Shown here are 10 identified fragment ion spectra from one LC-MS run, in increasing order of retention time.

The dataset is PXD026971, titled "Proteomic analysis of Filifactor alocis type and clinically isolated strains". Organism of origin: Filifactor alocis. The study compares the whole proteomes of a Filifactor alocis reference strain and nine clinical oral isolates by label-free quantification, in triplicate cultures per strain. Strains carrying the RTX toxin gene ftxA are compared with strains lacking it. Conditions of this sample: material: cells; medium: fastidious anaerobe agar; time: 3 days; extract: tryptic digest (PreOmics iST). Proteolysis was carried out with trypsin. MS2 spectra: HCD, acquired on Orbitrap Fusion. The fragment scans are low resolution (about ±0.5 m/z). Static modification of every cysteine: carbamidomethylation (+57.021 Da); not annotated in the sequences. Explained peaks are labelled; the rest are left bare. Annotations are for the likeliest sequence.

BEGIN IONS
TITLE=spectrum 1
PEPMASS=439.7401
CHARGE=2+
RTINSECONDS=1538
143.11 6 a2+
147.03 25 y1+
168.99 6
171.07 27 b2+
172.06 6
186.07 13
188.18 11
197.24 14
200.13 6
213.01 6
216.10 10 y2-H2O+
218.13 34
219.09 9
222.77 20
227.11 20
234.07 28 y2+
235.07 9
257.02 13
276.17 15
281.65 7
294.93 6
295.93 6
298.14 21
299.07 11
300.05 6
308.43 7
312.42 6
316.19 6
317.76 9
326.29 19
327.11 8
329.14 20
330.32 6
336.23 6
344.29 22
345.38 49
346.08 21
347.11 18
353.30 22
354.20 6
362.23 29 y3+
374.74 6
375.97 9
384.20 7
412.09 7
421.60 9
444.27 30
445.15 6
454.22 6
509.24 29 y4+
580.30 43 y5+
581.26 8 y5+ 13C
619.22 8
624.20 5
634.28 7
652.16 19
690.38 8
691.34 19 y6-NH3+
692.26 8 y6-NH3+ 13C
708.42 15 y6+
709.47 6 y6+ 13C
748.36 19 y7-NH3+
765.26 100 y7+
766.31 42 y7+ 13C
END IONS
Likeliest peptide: IGQAFQSK - confident, 99%
Organism: Filifactor alocis

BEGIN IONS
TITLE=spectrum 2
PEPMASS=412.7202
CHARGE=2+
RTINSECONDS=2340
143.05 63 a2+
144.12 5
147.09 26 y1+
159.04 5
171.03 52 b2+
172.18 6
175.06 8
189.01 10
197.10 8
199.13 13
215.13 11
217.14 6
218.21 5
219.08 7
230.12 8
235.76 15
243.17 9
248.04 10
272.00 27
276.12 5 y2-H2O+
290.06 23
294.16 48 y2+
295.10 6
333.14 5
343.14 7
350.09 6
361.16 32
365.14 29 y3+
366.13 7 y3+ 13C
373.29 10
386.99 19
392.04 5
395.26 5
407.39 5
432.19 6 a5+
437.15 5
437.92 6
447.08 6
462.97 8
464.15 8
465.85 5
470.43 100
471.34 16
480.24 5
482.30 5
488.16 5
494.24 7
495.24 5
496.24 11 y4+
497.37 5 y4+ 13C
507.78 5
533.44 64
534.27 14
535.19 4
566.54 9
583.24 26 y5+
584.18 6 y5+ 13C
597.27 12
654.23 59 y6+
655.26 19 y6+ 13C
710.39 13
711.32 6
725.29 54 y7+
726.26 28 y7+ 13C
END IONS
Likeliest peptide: VAASMAFK - confident, 99%
Organism: Filifactor alocis

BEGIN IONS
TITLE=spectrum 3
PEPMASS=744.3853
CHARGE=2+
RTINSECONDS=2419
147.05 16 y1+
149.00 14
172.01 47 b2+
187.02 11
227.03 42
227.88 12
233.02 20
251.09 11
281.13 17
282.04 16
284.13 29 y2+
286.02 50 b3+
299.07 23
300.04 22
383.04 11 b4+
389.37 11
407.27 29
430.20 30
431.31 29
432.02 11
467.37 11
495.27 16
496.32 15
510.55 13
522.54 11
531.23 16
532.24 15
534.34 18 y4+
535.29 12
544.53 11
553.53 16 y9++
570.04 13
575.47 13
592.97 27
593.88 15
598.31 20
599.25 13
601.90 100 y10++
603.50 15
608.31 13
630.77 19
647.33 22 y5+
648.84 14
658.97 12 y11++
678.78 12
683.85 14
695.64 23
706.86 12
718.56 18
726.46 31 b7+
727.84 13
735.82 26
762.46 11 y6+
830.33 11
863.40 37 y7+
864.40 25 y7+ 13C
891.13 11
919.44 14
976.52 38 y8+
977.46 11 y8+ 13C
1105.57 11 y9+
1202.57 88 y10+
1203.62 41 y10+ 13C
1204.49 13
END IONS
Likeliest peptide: NGNPEITDLHLHK - confident, 99%
Organism: Filifactor alocis

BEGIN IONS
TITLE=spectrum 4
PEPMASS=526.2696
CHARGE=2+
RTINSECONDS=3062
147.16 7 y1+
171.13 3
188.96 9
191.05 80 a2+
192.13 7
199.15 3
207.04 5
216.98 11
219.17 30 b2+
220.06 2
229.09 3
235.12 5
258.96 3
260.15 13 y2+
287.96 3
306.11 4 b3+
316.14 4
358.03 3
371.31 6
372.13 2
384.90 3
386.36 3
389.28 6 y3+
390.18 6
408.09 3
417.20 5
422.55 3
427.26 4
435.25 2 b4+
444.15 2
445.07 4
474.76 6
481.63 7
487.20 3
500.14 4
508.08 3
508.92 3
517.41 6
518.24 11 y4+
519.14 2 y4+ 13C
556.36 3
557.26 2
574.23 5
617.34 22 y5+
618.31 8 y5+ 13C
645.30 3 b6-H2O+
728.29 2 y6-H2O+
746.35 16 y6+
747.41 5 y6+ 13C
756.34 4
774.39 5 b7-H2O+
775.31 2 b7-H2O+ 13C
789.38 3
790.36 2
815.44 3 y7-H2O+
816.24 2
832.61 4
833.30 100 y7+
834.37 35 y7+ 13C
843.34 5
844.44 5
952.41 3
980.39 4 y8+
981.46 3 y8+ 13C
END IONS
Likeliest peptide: AFSEVEELK - confident, 99%
Organism: Filifactor alocis

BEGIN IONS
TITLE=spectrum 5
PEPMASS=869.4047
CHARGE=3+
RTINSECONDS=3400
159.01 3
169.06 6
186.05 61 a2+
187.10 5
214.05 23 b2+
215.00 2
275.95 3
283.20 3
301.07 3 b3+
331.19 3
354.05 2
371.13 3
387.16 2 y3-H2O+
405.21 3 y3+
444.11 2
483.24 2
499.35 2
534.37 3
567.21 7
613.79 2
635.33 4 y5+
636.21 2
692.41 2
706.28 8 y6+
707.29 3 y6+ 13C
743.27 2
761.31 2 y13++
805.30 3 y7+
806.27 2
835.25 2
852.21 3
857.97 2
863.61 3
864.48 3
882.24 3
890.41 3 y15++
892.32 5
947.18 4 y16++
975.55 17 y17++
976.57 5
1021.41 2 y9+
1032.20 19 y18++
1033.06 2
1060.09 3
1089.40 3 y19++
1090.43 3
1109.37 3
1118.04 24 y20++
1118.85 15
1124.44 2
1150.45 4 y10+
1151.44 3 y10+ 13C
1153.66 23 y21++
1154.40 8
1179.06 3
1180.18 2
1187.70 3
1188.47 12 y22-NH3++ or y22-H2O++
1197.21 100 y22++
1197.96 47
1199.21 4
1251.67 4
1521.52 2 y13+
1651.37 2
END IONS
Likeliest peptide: NVSAGDLGLEEENKEESVATEEEK - confident, 99%
Organism: Filifactor alocis

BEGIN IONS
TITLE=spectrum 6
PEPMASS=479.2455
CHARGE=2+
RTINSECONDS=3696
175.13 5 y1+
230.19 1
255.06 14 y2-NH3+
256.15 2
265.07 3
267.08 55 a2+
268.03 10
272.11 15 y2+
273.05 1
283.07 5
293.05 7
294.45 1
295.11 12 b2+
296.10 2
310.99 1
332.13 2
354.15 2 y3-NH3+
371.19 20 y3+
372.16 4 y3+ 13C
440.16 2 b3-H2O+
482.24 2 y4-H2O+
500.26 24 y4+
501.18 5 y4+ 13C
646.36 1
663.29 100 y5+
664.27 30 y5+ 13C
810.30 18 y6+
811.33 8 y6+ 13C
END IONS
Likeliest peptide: FFYEVPR - confident, 99%
Organism: Filifactor alocis

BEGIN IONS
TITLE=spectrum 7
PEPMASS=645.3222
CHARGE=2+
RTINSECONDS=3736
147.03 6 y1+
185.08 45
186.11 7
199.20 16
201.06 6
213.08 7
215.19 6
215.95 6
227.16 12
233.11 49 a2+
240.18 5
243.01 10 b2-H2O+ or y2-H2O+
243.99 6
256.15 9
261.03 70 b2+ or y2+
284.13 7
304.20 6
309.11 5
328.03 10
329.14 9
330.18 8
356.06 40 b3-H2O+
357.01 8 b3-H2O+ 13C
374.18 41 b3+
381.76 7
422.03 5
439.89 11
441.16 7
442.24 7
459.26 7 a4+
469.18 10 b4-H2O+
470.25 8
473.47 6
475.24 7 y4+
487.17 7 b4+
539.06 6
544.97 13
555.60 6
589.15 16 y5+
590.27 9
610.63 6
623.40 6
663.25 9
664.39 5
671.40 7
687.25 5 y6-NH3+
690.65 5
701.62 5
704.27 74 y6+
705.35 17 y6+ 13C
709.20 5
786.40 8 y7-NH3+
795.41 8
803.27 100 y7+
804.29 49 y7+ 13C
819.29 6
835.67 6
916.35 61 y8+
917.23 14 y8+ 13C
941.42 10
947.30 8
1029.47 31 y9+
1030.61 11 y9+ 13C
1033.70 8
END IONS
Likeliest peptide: EMLLVDNVDNK - confident, 99%
Organism: Filifactor alocis

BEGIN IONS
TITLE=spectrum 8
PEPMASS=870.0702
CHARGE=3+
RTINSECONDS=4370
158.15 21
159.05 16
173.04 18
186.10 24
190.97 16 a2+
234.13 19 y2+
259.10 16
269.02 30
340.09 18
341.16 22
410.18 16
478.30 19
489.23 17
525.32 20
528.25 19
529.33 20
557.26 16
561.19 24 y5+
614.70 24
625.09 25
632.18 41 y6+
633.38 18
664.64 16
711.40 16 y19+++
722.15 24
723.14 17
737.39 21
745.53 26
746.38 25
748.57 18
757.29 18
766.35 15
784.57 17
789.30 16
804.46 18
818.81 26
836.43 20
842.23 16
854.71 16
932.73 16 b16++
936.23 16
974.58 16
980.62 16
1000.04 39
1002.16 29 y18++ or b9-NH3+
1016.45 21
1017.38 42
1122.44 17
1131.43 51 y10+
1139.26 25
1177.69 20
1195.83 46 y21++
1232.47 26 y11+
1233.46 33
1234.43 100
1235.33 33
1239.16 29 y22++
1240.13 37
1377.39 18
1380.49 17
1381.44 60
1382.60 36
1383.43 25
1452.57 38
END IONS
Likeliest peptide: MSEEEDAAREEVTEEQIAEVVSK - probable, 90%
Organism: Filifactor alocis

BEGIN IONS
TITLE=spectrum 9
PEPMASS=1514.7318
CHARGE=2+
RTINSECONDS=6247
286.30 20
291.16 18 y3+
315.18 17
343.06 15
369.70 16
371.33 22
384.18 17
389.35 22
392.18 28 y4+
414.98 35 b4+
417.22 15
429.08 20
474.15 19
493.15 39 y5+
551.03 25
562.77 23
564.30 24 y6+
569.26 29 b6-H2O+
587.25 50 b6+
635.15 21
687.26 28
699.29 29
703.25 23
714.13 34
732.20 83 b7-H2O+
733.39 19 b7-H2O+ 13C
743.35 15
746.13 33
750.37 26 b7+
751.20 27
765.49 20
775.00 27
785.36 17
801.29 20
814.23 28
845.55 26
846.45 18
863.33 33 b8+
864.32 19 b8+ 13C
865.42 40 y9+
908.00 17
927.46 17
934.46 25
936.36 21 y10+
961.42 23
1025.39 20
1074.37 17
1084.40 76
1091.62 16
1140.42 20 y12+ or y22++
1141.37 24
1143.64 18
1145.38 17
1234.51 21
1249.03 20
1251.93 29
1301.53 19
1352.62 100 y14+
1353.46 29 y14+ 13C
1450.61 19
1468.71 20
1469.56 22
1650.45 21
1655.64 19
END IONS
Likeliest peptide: EGEVATYLPCLSQIDPDGFATSIATTSGK - probable, 90%
Organism: Filifactor alocis

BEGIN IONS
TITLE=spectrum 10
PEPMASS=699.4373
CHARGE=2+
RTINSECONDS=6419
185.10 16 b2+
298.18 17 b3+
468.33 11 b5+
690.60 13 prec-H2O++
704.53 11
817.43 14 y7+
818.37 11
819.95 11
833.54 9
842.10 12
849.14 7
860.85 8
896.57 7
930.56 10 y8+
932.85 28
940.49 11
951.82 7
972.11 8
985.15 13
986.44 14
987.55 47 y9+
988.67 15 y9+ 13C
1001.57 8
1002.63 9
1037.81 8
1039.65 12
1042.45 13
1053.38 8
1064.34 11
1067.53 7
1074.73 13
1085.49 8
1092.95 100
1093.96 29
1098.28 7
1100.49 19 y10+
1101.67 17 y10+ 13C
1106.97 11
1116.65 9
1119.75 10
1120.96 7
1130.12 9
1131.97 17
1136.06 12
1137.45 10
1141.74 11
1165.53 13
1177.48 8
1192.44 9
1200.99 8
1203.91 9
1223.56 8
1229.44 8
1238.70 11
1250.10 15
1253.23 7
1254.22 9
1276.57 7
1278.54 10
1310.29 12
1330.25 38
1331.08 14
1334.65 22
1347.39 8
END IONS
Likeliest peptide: LALIGIIVEDLTK - probable, 90%
Organism: Filifactor alocis